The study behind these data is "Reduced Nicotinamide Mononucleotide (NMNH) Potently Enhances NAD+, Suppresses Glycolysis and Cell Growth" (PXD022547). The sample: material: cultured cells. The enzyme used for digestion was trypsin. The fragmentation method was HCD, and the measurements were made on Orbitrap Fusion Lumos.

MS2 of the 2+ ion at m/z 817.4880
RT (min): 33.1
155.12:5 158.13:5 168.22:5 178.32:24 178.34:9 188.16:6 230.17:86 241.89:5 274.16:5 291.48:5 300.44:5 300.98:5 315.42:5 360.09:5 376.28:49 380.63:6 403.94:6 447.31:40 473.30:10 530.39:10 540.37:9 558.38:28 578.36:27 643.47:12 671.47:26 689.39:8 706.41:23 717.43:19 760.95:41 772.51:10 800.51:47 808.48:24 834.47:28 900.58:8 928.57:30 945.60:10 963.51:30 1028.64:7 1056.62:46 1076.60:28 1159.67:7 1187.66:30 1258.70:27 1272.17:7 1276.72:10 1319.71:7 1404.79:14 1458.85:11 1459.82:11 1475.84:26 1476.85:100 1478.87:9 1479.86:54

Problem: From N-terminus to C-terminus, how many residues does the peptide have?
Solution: The peptide is 10 residues long.

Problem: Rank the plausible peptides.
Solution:
1. ISK[+229.1629]LEQQMAK[+229.1629] (almost certain, 99%)

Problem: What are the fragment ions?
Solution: {"230.17": "intact tag", "376.28": "y1", "800.51": "b5", "1056.62": "b7", "760.95": "y9++", "447.31": "y2", "963.51": "y6", "1187.66": "b8", "928.57": "b6", "834.47": "y5", "1076.60": "y7", "558.38": "b3", "578.36": "y3", "1258.70": "b9", "671.47": "b4", "808.48": "precursor-H2O++", "706.41": "y4", "717.43": "y8++", "643.47": "a4", "530.39": "a3", "772.51": "a5", "540.37": "b3-H2O", "900.58": "a6", "689.39": "y4-NH3", "1159.67": "a8"}